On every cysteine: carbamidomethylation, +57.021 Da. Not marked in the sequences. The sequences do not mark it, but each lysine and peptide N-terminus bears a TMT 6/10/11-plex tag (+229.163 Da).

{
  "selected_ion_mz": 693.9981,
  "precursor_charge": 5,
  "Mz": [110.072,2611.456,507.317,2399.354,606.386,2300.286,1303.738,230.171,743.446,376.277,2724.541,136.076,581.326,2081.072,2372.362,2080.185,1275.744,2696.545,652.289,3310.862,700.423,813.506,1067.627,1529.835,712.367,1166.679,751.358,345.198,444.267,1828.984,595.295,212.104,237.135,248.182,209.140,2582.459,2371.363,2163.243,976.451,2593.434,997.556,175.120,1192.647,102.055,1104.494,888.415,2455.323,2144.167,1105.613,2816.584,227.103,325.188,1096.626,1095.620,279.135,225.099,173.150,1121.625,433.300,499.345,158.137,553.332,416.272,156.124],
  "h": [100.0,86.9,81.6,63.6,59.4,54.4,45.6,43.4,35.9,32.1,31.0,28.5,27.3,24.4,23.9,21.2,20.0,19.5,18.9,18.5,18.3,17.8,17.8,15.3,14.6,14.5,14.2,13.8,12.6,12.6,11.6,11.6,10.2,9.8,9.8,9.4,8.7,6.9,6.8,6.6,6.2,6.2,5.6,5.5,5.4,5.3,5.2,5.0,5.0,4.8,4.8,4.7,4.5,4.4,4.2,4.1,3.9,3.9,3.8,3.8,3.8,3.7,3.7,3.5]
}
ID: DVHMPKHPELADKNVPNLHVMK, 99%
Modifications: only the fixed ones
Chemical formula: C144[13C]16H261N37[15N]4O39S2
Calculated mass: 3464.9560 Da
Mass error: -0.5 ppm
Explained intensity: 64%
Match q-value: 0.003
Marked peaks:
102.055 → immonium E
110.072 → immonium H
209.140 → internal VH-CO
212.104 → internal PN
227.103 → internal PE
230.171 → tag ion
237.135 → internal VH
325.188 → internal PNL
345.198 → b(1)
376.277 → y(1)
416.272 → a(2)
444.267 → b(2)
507.317 → y(2)
553.332 → a(3)
581.326 → b(3)
606.386 → y(3)
712.367 → b(4)
743.446 → y(4)
1067.627 → y(7)
1166.679 → b(6)
1275.744 → a(7)
1303.738 → b(7)
1529.835 → b(9)
1828.984 → b(12)
2163.243 → y(15)
2300.286 → b(14)
2371.363 → a(15)
2372.362 → a(15) iso1
2399.354 → b(15)
2593.434 → b(17)-NH3

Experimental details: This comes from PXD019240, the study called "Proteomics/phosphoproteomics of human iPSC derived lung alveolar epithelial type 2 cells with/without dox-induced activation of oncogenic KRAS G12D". The origin of the sample is Homo sapiens. Conditions of this sample: strain: iPSC line with NKX2-1 GFP and SFTPC tdTomato reporters; material: iPSC-derived alveolar epithelial type 2 cells; genotype: doxycycline-inducible KRAS G12D in AAVS1; extract: whole proteome; tmt mix: doxycycline vs vehicle. The digest was prepared with trypsin. The experiment used Q Exactive HF-X as its mass spectrometer. Where isotope peaks gave a fragment's charge, it was converted to its singly charged m/z.